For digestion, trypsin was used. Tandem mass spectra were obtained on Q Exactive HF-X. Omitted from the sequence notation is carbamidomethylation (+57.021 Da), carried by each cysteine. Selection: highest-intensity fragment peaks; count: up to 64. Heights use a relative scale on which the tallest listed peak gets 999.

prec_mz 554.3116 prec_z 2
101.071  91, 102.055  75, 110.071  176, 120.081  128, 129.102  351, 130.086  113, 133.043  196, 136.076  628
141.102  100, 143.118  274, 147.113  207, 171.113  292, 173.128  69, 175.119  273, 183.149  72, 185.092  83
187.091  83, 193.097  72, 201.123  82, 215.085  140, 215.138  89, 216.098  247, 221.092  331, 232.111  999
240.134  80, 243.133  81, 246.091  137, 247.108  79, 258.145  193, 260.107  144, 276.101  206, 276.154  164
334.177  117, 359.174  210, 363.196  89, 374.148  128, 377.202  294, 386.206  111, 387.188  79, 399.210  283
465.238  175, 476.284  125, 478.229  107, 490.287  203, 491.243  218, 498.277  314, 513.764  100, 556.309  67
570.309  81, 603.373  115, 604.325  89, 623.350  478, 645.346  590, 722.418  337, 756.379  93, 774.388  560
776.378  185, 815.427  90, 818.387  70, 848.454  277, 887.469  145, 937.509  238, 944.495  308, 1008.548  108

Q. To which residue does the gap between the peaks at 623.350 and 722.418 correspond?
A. Taking the difference yields 99.068, in agreement with valine (V), residue mass 99.068.

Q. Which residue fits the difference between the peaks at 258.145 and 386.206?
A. The match is glutamine (Q): gap 128.061, residue mass 128.059.

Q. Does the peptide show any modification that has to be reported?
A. The answer is no.

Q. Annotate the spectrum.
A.
623.35 → y5
722.42 → y6
171.11 → b2
143.12 → a2
175.12 → y1
937.51 → y8
258.15 → b3
120.08 → imm(F)
476.28 → y4
386.21 → b4
1008.55 → y9
101.07 → imm(Q)
815.43 → b8-17
363.20 → y3
240.13 → b3-18

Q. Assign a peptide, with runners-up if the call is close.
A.
1. VASQVFLSTR [0.99]

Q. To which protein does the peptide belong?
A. Flavin-containing monooxygenase (DPMN_151996, A0A9D4J7X5, Dreissena polymorpha), residues 204 to 213.

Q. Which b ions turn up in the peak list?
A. b2, b3 and b4.